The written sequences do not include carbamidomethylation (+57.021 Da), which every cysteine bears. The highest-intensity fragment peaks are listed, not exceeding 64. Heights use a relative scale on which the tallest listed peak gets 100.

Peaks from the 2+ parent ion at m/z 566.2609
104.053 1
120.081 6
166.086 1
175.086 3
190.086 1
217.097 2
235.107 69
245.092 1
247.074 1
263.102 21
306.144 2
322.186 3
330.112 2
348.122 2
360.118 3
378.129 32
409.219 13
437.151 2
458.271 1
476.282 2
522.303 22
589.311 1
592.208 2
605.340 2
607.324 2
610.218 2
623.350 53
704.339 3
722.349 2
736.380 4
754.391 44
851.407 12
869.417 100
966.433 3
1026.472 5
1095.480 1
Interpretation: DFDMTLSRF, probability 99%
Molecular formula: C50H74N12O16S
Error: +0.5 ppm
Share of listed intensity explained: 94%
Bonds covered: 7 of 8
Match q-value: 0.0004
Neutral mass: 1130.507 Da
Order not fixed by the main ion series: D1-F2
Fragment matches: 104.053 imm M, 120.081 imm F, 166.086 y(1), 235.107 a(2), 245.092 b(2)-H2O, 247.074 internal-DM, 263.102 b(2), 322.186 y(2), 330.112 internal-DMT-H2O, 348.122 internal-DMT, 360.118 b(3)-H2O, 378.129 b(3), 409.219 y(3), 458.271 internal-TLSR, 522.303 y(4), 592.208 b(5)-H2O, 605.340 y(5)-H2O, 610.218 b(5), 623.350 y(5), 736.380 y(6)-H2O, 754.391 y(6), 851.407 y(7)-H2O, 869.417 y(7), 966.433 b(8)

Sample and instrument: The sample was taken from Homo sapiens. Experimental condition: strain: Jurkat; material: cells; health: T-cell acute lymphoblastic leukemia; treatment: lysis with sodium deoxycholate; dose: 0.25% (w/v); extract: HLA class I immunoprecipitation (W6/32); fraction: pooled odd fractions. The peptides were measured without protease digestion. Spectra from Orbitrap Fusion Lumos.